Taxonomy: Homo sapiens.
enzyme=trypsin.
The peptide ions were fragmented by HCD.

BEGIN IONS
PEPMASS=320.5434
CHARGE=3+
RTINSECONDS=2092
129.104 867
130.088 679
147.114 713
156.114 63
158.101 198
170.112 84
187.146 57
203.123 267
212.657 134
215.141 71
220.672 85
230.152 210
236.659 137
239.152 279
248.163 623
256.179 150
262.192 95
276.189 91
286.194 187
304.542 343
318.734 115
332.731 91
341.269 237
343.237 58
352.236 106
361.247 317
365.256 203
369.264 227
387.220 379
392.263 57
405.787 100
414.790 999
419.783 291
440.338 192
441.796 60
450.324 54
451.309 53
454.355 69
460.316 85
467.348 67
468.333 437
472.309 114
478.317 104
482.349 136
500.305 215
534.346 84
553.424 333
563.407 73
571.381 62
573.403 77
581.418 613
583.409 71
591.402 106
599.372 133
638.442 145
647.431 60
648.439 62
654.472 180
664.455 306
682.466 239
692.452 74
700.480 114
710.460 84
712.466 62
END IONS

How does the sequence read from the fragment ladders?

The 3+ precursor at m/z 320.5434 corresponds to a neutral mass of 958.608 Da.

y ions read from the C-terminal end; the starting point is water plus a proton (19.018):
y1 147.114: +128.096 = K
y2 248.163: +101.049 = T
y3 361.247: +113.084 = L/I
y4 460.316: +99.069 = V
y5 573.403: +113.087 = L/I
Last y ion to MH+: 386.21 = a gap, left open

b series from the N-terminal end, starting value H+ (1.007):
b? 387.220: +386.213 = a gap, left open
b? 500.305: +113.085 = L/I
b? 599.372: +99.067 = V
b? 712.466: +113.094 = L/I
Whole peptide (MH+, less water) minus the last b ion: 229.14 = a gap that may be K + T (this step gives no order)

So far the sequence reads [386.213 Da]LVLTK, with masses in place of the unread parts. Mass does not tell L from I, so L stands for either.

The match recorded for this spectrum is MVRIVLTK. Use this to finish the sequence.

Gap 386.213 -> MVR (386.210)
Calculated mass 958.600 Da; observed 958.608 Da.

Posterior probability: 0.99
Labelled peaks: y(1)-H2O+ at 129.104 | y(1)-NH3+ at 130.088 | y(1)+ at 147.114 | a(2)+ at 203.123 | y(2)-H2O+ at 230.152 | y(2)+ at 248.163 | y(3)-H2O+ at 343.237 | y(3)+ at 361.247 | y(6)++ at 365.256 | internal-VRI at 369.264 | b(3)+ at 387.220 | y(7)-H2O++ at 405.787 | y(7)++ at 414.790 | y(4)+ at 460.316 | internal-VRIV at 468.333 | a(4)+ at 472.309 | internal-RIVL at 482.349 | b(4)+ at 500.305 | a(5)+ at 571.381 | y(5)+ at 573.403 | b(5)+ at 599.372 | b(6)+ at 712.466